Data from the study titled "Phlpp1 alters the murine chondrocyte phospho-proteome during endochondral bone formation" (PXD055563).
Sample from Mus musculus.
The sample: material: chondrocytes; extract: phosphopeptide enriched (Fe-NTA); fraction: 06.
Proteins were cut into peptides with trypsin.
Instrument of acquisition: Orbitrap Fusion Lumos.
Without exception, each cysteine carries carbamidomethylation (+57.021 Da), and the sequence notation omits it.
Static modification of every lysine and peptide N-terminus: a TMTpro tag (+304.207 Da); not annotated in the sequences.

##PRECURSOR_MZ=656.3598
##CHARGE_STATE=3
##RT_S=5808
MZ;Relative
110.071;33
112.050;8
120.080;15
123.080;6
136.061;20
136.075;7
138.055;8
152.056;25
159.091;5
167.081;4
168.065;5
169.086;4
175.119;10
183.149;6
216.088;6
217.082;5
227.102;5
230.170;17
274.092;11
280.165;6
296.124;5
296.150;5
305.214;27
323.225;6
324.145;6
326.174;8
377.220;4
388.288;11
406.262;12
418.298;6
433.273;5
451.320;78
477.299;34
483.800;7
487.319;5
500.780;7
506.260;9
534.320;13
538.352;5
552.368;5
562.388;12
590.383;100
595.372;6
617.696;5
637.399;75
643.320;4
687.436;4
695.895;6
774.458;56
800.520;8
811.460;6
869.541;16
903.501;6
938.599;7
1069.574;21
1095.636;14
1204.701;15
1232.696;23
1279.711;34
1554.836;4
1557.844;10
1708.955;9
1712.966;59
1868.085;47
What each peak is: 110.071 (H immonium) | 159.091 (W immonium) | 227.102 (int. PE) | 296.150 (int. HW-CO) | 305.214 (cleaved tag) | 324.145 (int. HW) | 406.262 (b1) | 451.320 (y1) | 477.299 (b2) | 500.780 (y5 2+) | 562.388 (a3) | 590.383 (b3) | 637.399 (y2) | 687.436 (b4) | 774.458 (y3) | 800.520 (b5) | 869.541 (b6-H3PO4) | 903.501 (y4) | 1069.574 (y6-H3PO4) | 1095.636 (b8-H3PO4) | 1232.696 (b9-H3PO4) | 1279.711 (y8-H3PO4)
Possible identities:
  TALPLS(ph)PEHWK [99%]
Monoisotopic mass: 1966.0574 Da
Error: +0.1 ppm
Explained intensity: 57%
Protein: Chromosome alignment-maintaining phosphoprotein 1 (Champ1, Q8K327)
Taxon: Mus musculus